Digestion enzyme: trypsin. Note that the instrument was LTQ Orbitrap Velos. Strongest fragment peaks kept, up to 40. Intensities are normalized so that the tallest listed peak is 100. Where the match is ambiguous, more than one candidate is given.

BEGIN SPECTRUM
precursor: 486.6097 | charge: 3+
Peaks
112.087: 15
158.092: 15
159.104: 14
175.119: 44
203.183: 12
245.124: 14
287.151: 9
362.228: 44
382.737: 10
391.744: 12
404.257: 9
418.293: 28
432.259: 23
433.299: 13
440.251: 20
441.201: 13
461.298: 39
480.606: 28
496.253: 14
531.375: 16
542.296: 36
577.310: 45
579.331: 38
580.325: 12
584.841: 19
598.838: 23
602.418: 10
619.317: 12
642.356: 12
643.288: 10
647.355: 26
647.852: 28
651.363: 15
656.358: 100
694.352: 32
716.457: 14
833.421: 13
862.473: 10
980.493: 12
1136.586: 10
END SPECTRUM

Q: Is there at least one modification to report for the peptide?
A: Yes; an iTRAQ 8-plex tag on the N-terminus.

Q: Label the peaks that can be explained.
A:
m/z 175.119: y1
m/z 432.259: y4
m/z 579.331: y5
m/z 694.352: y6
m/z 362.228: b1
m/z 461.298: b2
m/z 382.737: b4^2
m/z 440.251: b5^2
m/z 542.296: b7^2
m/z 598.838: b8^2
m/z 642.356: b9^2
m/z 158.092: y1-NH3
m/z 245.124: y2-NH3
m/z 833.421: y7-NH3
m/z 980.493: y8-NH3
m/z 862.473: b5-NH3
m/z 433.299: a2
m/z 480.606: parent-H2O^3
m/z 112.087: imm. R-NH3

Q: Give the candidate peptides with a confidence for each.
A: (itraq8)-GVFRDFGLSR
Probability correct: 0.99

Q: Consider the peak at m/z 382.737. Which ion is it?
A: Identity of m/z 382.737: b4^2 - the first 4 residues (GVFR), charge 2+.

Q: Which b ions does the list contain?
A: b1, b2, b4, b5, b7, b8 and b9.

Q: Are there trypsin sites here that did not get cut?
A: 1 altogether: after R4.

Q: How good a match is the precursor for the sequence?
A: The m/z calculates to 486.6104, so the error is -1.4 ppm.